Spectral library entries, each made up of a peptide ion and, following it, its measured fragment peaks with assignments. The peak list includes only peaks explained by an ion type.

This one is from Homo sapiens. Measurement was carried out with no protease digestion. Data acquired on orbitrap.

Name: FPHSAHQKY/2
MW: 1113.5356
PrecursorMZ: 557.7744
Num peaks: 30
110.071 100 Imm-H
120.081 40 Imm-F
136.076 14 Imm-Y
217.134 12 a2
245.129 12 b2
278.125 9 int(HSA-H2O)
293.150 6 y2-NH3
296.135 24 int(HSA)
310.176 24 y2
337.163 7 int(AHQ)
364.177 12 b3-H2O
382.187 7 b3
394.220 7 int(HQK)
420.224 8 y3-H2O
421.208 8 y3-NH3
424.195 17 int(SAHQ)
427.204 7 y7-NH3++
433.194 29 int(HSAH)
475.236 7 y8-H2O++
530.247 12 int(PHSAH)
540.256 11 b5
575.294 10 y4
646.331 6 y5
649.319 6 a6
658.306 16 int(PHSAHQ)
677.315 10 b6
716.336 7 y6-NH3
733.362 23 y6
870.421 57 y7
967.475 17 y8
ID confidence: very high

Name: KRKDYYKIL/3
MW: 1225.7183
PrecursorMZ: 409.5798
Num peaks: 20
112.087 7 Imm-R-NH3
132.102 64 y1
136.076 100 Imm-Y
256.154 14 b4-NH3++
268.178 14 b2-NH3
285.204 11 b2
337.684 9 b5-NH3++
346.198 9 b5++
396.272 9 b3-NH3
483.263 16 b7-NH3++
511.299 25 b4-NH3
528.325 28 b4
548.318 10 b8++
674.361 25 b5-NH3
691.389 25 b5
826.456 89 a6
837.426 30 b6-NH3
854.453 87 b6
982.545 46 b7
1077.617 27 b8-H2O
ID confidence: very high